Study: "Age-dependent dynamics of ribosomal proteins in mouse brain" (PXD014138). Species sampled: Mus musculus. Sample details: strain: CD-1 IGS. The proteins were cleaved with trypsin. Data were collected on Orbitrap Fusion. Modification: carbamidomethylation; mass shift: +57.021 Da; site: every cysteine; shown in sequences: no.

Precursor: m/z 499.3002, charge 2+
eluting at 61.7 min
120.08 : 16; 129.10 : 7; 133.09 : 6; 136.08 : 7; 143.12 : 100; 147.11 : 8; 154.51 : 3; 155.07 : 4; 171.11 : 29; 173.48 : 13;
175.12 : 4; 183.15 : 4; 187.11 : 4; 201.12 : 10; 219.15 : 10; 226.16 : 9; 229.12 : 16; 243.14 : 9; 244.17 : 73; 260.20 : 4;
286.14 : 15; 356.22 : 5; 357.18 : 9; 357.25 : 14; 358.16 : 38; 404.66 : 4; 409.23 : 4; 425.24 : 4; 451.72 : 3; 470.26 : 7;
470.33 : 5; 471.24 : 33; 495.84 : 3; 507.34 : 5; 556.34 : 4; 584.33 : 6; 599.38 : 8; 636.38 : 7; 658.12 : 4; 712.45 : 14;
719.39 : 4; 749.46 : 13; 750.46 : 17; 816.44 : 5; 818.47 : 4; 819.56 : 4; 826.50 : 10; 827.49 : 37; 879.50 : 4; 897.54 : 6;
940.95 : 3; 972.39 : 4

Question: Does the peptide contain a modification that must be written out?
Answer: Yes. The peptide carries the following: deamidation on Q5.

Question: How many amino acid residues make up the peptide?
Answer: Number of residues: 9.

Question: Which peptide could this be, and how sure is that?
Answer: AVDLQ(+0.98)ILPK
Probability correct: 99%
Lower-ranked matches: nothing close

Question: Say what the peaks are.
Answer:
y1-H2O: 129.10
a2: 143.12
y1: 147.11
b2: 171.11
internal-DL-CO: 201.12
y2-H2O: 226.16
internal-DL: 229.12
internal-LQ(+0.98): 243.14
y2: 244.17
b3: 286.14
internal-LQ(+0.98)I: 356.22
y3: 357.25
internal-DLQ(+0.98): 358.16
y4: 470.33
internal-DLQ(+0.98)I: 471.24
y5: 599.38
y6: 712.45
y7: 827.49

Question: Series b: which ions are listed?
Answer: b2 and b3.

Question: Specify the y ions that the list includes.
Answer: y1, y2, y3, y4, y5, y6 and y7.